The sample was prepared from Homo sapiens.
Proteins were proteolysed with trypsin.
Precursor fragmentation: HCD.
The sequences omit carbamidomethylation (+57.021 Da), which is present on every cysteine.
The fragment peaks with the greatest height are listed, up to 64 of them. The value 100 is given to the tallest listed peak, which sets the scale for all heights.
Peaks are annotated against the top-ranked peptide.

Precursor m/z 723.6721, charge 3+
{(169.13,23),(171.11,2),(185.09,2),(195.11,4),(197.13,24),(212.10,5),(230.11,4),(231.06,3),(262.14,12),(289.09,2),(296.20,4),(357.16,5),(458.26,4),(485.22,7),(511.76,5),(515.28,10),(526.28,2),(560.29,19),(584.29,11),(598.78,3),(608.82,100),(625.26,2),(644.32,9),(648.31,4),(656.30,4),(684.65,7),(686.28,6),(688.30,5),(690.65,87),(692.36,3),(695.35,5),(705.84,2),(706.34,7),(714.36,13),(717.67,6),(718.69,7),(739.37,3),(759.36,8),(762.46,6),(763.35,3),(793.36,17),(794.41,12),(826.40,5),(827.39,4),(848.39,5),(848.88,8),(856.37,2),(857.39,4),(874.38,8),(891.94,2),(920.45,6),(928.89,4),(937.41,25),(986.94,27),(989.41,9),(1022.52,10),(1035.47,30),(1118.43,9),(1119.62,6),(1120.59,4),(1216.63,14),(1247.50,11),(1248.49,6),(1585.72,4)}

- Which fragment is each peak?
  169.13: a2+, 197.13: b2+, 231.06: internal-DD, 262.14: y2+, 289.09: internal-CQ, 296.20: b3+, 357.16: internal-PVC, 458.26: y4+, 485.22: internal-PVCQ, 515.28: y5+, 526.28: b9++, 584.29: b5+, 644.32: y6+, 648.31: b11++, 688.30: y12++, 690.65: y18+++, 695.35: internal-PVCQPL, 705.84: b12++, 717.67: precursor-H2O+++, 759.36: y7+, 763.35: b13++, 793.36: y14++, 794.41: b7+, 848.39: y15-H2O++, 848.88: y15-NH3++, 856.37: b15++, 857.39: y15++, 874.38: y8+, 928.89: y16-NH3++, 937.41: y16++, 986.94: y17++, 989.41: y9+, 1035.47: y18++, 1118.43: y10+, 1247.50: y11+, 1585.72: y14+

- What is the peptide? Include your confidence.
    VPVCQPLKEEDDDEGPVDK (confidence 0.99)